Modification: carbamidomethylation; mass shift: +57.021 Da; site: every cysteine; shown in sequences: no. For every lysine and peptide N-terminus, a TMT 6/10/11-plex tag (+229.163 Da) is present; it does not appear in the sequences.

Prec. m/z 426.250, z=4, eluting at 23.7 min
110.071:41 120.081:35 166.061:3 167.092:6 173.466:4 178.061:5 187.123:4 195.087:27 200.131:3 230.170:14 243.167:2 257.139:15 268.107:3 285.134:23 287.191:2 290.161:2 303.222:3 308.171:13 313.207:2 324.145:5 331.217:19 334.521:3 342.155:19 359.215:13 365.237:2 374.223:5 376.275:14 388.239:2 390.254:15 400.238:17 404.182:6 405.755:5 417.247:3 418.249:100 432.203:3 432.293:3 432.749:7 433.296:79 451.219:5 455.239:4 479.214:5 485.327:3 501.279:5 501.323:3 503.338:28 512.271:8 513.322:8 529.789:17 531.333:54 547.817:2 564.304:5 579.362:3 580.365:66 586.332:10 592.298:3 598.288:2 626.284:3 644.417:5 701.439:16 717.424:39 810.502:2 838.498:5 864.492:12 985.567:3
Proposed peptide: TSILGHFHFGK (very high, 99%)
Molecular formula: C75[13C]8H126N18[15N]2O18
Intensity explained: 88%
Bonds covered: 10 of 10
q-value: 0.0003
Source protein: Meiotic expression up-regulated protein 6 PH domain-containing protein (CTHT_0073550, G0SHV9)
Neutral mass: 1700.971 Da
Stretches of unproven order: none
Fragment matches: b2 418.25 | y2 433.30 | y3 580.37 | b3 531.33 | imm H 110.07 | y4 717.42 | imm F 120.08 | a3 503.34 | int(GH) 195.09 | int(HF) 285.13 | int(GHF) 342.16 | b1 331.22 | b2-H2O 400.24 | y7++ 529.79 | b5 701.44 | a2 390.25 | int(HF-CO) 257.14 | whole tag 230.17 | y1 376.28 | int(LGH) 308.17 | y4++ 359.22 | y5 864.49 | y8++ 586.33 | b3-H2O 513.32 | y5++ 432.75 | int(GH-CO) 167.09 | y6++ 501.28 | b4 644.42 | int(GHFH) 479.21 | b6 838.50 | int(LGHF) 455.24 | a1 303.22 | int(FHF) 432.20 | y6+++ 334.52 | b7 985.57 | a6 810.50

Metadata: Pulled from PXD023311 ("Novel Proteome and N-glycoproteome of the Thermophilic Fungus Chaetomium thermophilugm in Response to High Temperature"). Sample organism: Thermochaetoides thermophila. The sample: strain: CGMCC 3.17990; material: mycelium; medium: CCM medium; time: 3 days growth; temperature: 30, 50 and 55 °C mixed in one TMT set; fraction: 18. Cleavage enzyme: trypsin. MS instrument: Q Exactive Plus | fragmentation: HCD.